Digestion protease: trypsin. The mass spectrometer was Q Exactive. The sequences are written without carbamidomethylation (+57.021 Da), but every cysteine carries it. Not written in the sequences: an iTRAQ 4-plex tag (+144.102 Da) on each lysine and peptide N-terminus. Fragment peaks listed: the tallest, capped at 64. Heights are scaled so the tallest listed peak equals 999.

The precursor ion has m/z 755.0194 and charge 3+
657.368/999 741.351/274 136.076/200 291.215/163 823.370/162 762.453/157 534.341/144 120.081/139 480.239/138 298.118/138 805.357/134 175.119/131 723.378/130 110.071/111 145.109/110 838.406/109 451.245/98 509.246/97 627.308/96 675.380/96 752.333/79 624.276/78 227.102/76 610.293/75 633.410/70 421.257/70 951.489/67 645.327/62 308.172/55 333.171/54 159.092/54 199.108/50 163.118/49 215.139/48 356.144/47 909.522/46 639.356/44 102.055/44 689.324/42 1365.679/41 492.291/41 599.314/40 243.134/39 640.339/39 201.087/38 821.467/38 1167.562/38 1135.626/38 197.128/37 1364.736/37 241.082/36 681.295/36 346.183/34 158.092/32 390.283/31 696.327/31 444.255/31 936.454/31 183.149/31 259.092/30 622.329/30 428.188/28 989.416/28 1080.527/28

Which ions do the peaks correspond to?
y1 +R at 175.119 | y3 +GN at 346.183 | y4 +Y at 509.246 | y5 +T at 610.293 | y6 +L at 723.378 | y8 +LD at 951.489 | y9 +E at 1080.527 | y10 +S at 1167.562 | b2 +GM at 333.171 | b3 +F at 480.239 | b4 +F at 627.308 | b5 +N at 741.351 | b6 +P at 838.406 | y1-NH3 at 158.092 | a4 at 599.314 | int(PEE) at 356.144 | Imm-E at 102.055 | Imm-F at 120.081 | Imm-Y at 136.076 | tag ion at 145.109

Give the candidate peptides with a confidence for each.
GMFFNPEESELDLTYGNR - very high, 99%

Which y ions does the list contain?
y1, y3, y4, y5, y6, y8, y9 and y10.

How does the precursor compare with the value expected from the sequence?
m/z calculated: 755.0201. Resulting error: -0.9 ppm.